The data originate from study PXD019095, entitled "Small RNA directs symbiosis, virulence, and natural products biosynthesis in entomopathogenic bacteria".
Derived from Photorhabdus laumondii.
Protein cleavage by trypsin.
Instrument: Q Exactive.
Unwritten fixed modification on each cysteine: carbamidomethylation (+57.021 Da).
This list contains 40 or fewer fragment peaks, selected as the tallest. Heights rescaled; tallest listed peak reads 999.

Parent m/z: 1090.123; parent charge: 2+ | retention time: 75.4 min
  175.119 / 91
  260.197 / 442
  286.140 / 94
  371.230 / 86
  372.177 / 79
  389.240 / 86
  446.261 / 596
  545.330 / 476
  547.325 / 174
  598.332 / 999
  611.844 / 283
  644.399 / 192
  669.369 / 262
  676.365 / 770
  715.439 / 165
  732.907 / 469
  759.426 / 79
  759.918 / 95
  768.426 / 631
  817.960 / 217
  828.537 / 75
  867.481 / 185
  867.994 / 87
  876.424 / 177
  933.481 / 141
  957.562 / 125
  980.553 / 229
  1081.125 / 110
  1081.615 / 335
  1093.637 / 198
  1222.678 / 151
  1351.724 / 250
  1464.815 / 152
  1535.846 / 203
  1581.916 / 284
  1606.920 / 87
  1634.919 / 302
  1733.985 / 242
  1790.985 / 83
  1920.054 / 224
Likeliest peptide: RLNVDAPTLLEELAVVGEIK (0.99)
PTMs: none; Formula: C97H167N25O31; Intensity explained: 92%; Bond coverage: 12 of 19; Protein: Hemin-degrading factor (GPY51_01925, A0A6L9JJ53); Location: 46-65
Peak assignments: {"598.332": "b5", "676.365": "b12++", "768.426": "b14++", "446.261": "y4", "545.330": "y5", "732.907": "b13++", "260.197": "y2", "1081.615": "precursor-NH3++", "1634.919": "b15", "1581.916": "y15", "611.844": "b11++", "669.369": "b6", "1351.724": "b12", "1733.985": "b16", "980.553": "b9", "1920.054": "b18", "817.960": "b15++", "1535.846": "b14", "1093.637": "b10", "644.399": "y6", "547.325": "b10++", "715.439": "y7", "1464.815": "b13", "1222.678": "b11", "957.562": "y9", "1081.125": "precursor-H2O++", "759.918": "b14-NH3++", "286.140": "internal VDA", "1606.920": "a15", "389.240": "y3", "371.230": "y3-H2O", "759.426": "b14-H2O++", "372.177": "internal LEE"}